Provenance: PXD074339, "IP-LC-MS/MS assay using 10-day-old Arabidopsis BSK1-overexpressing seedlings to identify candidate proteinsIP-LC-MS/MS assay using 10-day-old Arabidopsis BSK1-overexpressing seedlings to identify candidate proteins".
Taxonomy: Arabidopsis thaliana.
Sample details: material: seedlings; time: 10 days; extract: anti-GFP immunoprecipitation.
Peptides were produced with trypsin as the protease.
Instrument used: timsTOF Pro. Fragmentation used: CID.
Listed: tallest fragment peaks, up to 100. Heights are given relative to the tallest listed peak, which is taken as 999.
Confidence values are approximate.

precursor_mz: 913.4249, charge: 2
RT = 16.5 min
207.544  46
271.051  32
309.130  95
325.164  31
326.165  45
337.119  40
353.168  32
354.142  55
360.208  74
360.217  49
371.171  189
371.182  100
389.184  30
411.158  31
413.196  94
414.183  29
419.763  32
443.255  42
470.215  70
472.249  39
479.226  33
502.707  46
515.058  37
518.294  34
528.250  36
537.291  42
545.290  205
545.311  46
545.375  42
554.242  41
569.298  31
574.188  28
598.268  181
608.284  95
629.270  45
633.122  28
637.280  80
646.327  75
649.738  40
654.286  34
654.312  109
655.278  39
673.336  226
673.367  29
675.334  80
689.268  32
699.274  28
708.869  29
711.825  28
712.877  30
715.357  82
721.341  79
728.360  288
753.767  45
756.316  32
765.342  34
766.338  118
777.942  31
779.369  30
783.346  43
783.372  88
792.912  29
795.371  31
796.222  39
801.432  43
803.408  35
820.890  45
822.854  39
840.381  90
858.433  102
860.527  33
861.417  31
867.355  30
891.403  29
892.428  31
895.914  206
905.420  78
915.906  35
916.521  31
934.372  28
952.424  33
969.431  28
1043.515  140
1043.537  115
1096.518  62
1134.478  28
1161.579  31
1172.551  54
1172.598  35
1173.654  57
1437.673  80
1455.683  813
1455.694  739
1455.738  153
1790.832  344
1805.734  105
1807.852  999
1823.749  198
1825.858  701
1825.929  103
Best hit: (cam)-QGQPWEGQGQQGQQGR
Assignment confidence: 0.40
Annotation: 354.142: b3-NH3, 360.208: y3, 371.171: b3, 528.250: y5-NH3, 545.290: y5, 598.268: PWEGQ internal, 637.280: b5-NH3, 654.312: b5, 673.336: y6, 728.360: y13++, 765.342: b6-H2O, 766.338: b6-NH3, 783.346: b6, 783.372: y14-H2O++, 820.890: y15++, 840.381: b7, 858.433: y8, 1043.515: y10, 1172.551: y11, 1437.673: y13-H2O, 1455.683: y13, 1825.858: p